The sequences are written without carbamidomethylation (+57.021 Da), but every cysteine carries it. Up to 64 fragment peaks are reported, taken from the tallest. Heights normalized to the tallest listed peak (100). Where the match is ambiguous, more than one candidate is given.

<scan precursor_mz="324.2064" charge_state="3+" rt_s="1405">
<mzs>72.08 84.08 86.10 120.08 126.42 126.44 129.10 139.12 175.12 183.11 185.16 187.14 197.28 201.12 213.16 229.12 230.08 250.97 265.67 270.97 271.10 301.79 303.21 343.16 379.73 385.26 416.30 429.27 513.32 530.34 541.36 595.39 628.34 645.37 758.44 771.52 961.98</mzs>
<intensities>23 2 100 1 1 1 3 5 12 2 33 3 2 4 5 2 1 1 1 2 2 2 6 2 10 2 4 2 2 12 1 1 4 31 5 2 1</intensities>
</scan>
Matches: {"LVLDNIKR": "99%"}
Formula: C43H79N13O12
Bond coverage: 7 of 7
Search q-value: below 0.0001
Protein: Small ribosomal subunit protein uS13m (SMACR_06588, A0A8S8ZVZ1)
Protein positions: 124-131
Precursor neutral mass: 969.597 Da
Explained peaks: V immonium (72.08), K-NH3 immonium (84.08), L/I immonium (86.10), y1+ (175.12), a2+ (185.16), int. LD-CO (201.12), b2+ (213.16), int. LD (229.12), int. DN (230.08), y4++ (265.67), y2+ (303.21), int. LDN (343.16), y6++ (379.73), y3+ (416.30), y7++ (429.27), y4-NH3+ (513.32), y4+ (530.34), y5-NH3+ (628.34), y5+ (645.37), y6+ (758.44)

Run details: The sample under study is from Sordaria macrospora. Conditions of this sample: strain: R19027 (wild type); genotype: wild type; genome: PRJNA391581; material: mycelium; time: 7 days; medium: BMM liquid medium; method: trypsin digestion, pH 8. The protease used was trypsin.